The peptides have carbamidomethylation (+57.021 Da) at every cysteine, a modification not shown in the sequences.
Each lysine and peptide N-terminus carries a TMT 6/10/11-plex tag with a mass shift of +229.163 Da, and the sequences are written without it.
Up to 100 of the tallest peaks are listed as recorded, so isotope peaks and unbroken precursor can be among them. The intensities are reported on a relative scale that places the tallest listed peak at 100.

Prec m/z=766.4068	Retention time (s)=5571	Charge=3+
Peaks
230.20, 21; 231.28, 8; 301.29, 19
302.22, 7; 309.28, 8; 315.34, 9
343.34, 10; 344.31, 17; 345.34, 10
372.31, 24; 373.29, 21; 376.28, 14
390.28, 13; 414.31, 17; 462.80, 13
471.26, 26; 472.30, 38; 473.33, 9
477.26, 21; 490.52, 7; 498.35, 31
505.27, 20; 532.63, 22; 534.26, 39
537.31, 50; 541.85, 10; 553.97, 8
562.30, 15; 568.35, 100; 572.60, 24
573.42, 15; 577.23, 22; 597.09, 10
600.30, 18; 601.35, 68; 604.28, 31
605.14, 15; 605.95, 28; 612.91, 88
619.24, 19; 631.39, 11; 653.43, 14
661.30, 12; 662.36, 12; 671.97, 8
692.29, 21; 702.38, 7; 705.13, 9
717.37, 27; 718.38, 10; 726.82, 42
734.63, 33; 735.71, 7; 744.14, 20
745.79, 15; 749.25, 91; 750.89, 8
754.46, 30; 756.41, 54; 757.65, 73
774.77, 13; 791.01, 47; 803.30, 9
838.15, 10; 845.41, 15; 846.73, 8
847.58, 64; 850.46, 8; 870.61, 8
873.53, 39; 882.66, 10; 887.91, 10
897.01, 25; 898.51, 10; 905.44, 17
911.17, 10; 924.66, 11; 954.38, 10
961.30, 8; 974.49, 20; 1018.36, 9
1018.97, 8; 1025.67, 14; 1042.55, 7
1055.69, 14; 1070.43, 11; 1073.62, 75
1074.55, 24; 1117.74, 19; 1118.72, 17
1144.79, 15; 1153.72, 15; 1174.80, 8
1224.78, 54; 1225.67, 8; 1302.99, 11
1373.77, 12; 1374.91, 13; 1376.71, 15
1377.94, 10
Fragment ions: y9 (749.25), b12++ (612.91), y13 (1073.62), b6 (756.41), b12 (1224.78), y13++ (537.31), b19-H2O++ (873.53), y6 (534.26), y4-H2O (372.31), y13 isotope (1074.55), y8 (692.29), y5 (477.26), y11 (905.44), b11 (1153.72), y14 (1144.79), y4 (390.28), y17 (1373.77), b8 (924.66), b1 (343.34), b18-H2O++ (838.15), b20++ (911.17), b19++ (882.66), a1 or y3-H2O (315.34), b12 isotope (1225.67)
Shortlist:
1) IDGGLAPAASAAPAGVGSAGSGASR (prob. 99%)
Modified residues: only the fixed ones
Formula: C93[13C]4H162N29[15N]O34
Monoisotopic mass: 2296.1974 Da
Precursor mass error: +0.5 ppm
Bonds covered: 11 of 24
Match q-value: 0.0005
Source protein: Neuroblastoma-amplified sequence (PAPYR_3688, A0ABQ8UM75)
Position in protein: 891-915
Observed mass: 2296.199 Da
Residues the ladder does not order: D2-A6, P7-A8, A9-A11, P13-A14, G15-V16, S18-A19, G22-R25

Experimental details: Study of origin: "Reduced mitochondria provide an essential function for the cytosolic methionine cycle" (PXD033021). The sample was sourced from Paratrimastix pyriformis. Protein cleavage by trypsin. Recorded with CID fragmentation (instrument: Orbitrap Fusion). Expect fragment mass errors of up to 0.5 m/z.